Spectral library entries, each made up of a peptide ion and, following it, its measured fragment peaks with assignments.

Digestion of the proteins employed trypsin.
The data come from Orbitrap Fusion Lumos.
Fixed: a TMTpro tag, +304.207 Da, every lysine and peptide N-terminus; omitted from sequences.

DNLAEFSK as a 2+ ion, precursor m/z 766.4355
175.119 0.11
203.037 0.03
226.810 0.12
226.825 1.00
230.170 0.15
233.187 0.04
243.412 0.04
265.806 0.03
268.185 0.03
305.215 0.12 (whole tag)
340.959 0.04
348.131 0.47
420.242 0.17 (b(1))
425.392 0.03
433.275 0.04
451.175 0.05
451.320 0.19 (y(1))
477.075 0.07
477.302 0.05
479.170 0.24
534.285 0.10 (b(2))
538.352 0.16 (y(2))
556.302 0.16
592.258 0.06
619.375 0.07 (a(3))
637.327 0.20
647.370 0.16 (b(3))
674.422 0.11
675.365 0.06
685.350 0.05
685.421 0.16 (y(3))
702.421 0.08
710.359 0.04
718.409 0.14 (b(4))
738.374 0.23
745.407 0.07
749.338 0.14
814.466 0.15 (y(4))
847.451 0.20 (b(5))
847.544 0.04
867.990 0.07
885.504 0.13 (y(5))
994.520 0.14 (b(6))
1060.062 0.06
1063.568 0.05
1072.081 0.05
1072.569 0.04
1081.550 0.05 (b(7))
1112.629 0.12 (y(7))
1299.670 0.06
1302.701 0.08
1346.699 0.04
1356.720 0.08
1370.724 0.17
1374.734 0.62
Confidence: very high